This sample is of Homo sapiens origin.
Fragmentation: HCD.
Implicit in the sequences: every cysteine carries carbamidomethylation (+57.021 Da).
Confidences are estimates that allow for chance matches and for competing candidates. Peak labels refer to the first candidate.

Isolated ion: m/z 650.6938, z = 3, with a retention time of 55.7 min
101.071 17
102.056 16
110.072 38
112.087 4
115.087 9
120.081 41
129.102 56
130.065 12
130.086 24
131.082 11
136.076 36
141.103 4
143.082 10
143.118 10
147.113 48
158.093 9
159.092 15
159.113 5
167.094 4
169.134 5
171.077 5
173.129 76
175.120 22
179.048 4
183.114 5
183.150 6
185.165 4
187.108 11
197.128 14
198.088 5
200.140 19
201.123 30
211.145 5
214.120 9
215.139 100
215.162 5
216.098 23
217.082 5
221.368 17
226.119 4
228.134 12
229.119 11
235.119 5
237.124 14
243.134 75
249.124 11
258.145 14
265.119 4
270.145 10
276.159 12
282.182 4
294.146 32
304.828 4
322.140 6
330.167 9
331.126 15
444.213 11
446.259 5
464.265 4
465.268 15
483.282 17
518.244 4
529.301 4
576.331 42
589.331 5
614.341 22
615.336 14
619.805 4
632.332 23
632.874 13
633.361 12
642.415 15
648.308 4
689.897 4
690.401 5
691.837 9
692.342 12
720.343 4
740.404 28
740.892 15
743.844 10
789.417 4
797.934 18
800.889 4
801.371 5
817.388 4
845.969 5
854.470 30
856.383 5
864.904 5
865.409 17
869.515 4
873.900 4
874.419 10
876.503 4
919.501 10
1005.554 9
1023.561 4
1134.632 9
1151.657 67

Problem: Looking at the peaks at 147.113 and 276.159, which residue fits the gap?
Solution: It works out to 129.046, which fits glutamate (E) (residue mass 129.043).

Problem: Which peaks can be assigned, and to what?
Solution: {"147.11": "y1+", "276.16": "y2+", "446.26": "y4+", "614.34": "y6+", "869.52": "y8+", "1151.66": "y11+", "576.33": "y11++", "632.87": "y12++", "689.90": "y13++", "797.93": "y15++", "854.47": "y16++", "243.13": "b2+", "129.10": "y1-H2O+", "130.09": "y1-NH3+", "258.15": "y2-H2O+", "130.07": "y2-NH3++", "483.28": "y9-H2O++", "1134.63": "y11-NH3+", "789.42": "y15-NH3++", "845.97": "y16-NH3++", "215.14": "a2+", "226.12": "int(PAG)", "282.18": "int(LPA)", "330.17": "int(LDT)", "331.13": "int(DTN)", "444.21": "int(LDTN)", "102.06": "imm E", "112.09": "imm R-NH3", "690.40": "y13++ iso1"}

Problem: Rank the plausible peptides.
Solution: LELDTNLPANRVPAGLEK
Probability: 0.99

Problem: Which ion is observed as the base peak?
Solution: m/z 215.139 represents a2+, namely the first 2 residues (LE), charge 1+, minus CO.

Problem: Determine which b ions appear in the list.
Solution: b2.

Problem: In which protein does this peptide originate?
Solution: D-dopachrome decarboxylase (DDT, P30046), residues 4 to 21; number of other genes with the same peptide: 1.

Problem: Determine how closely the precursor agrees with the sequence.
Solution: Theory gives m/z 650.6933; the error is then +0.7 ppm.